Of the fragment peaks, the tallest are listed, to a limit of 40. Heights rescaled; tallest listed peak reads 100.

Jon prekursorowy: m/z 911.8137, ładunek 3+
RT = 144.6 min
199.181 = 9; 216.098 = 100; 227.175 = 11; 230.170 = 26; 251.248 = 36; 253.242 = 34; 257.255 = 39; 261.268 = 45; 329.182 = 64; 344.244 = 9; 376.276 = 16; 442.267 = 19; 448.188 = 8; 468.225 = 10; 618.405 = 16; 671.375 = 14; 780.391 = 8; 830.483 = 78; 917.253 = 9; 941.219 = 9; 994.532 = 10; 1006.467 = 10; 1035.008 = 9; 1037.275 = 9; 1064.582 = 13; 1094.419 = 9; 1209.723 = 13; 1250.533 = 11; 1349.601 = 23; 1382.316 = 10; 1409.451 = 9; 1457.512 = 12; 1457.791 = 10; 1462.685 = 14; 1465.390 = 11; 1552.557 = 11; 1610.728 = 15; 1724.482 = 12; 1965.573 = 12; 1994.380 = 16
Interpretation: TNIIIVEDGTEDK[TMT6plex]MDPDELK[TMT6plex]
Estimated confidence: 0.90
Not ruled out: none close
PTMs: a TMT 6/10/11-plex tag on K13 and a TMT 6/10/11-plex tag on K20
Molecular formula: C112[13C]8H199N25[15N]2O42S
Intensity explained: 40%
Backbone bonds with an ion: 6 of 19
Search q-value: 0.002
Precursor neutral mass: 2732.419 Da
Order taken from the database: T1-N2, I5-D15, P16-D17, E18-L19
Peak assignments: 376.276: y1 | 618.405: y3 | 830.483: y5 | 216.098: b2 | 329.182: b3 | 442.267: b4 | 230.170: tag ion

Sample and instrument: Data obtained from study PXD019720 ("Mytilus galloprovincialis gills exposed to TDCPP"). This sample is of Mytilus galloprovincialis origin. Conditions of this sample: run type: fraction series; material: gills; mixed conditions: control, solvent control (acetone) and TDCPP 10 µg/L at 7 and 28 days; extract: high pH reversed-phase peptide fraction; fraction: fraction 1. Digested with trypsin. Data were collected on LTQ Orbitrap Elite.